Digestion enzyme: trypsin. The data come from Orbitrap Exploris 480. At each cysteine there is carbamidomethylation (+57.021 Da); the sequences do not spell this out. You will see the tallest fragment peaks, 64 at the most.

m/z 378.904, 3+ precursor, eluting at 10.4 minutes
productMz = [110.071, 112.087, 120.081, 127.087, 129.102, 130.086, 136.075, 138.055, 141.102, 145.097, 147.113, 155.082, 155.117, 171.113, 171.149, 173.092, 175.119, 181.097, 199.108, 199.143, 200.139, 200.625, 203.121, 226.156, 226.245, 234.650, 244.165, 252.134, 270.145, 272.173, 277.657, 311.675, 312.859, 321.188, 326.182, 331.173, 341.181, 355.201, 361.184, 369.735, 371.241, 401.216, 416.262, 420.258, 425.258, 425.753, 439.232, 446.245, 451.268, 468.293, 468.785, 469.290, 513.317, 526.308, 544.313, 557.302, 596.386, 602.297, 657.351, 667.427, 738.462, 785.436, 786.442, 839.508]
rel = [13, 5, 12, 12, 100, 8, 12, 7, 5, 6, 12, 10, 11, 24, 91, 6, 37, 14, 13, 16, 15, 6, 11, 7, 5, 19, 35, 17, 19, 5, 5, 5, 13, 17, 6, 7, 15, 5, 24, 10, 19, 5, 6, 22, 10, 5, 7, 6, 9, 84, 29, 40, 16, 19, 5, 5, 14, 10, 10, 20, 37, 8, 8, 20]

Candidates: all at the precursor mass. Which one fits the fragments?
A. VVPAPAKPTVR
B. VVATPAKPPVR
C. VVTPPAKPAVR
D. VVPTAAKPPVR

Option D. b and y ion matches: 5 for A, 8 for B, 5 for C and 11 for D.

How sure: high
What each peak is: 112.087 R-NH3 immonium | 171.149 a2+ | 175.119 y1+ | 199.143 b2+ | 234.650 y4++ | 252.134 PTA-H2O internal | 270.145 PTA internal | 312.859 y9+++ | 341.181 PTAA internal | 369.735 y7++ | 371.241 y3+ | 420.258 y8++ | 451.268 y4-NH3+ | 468.293 y4+ | 468.785 y9++ | 596.386 y5+ | 738.462 y7+ | 839.508 y8+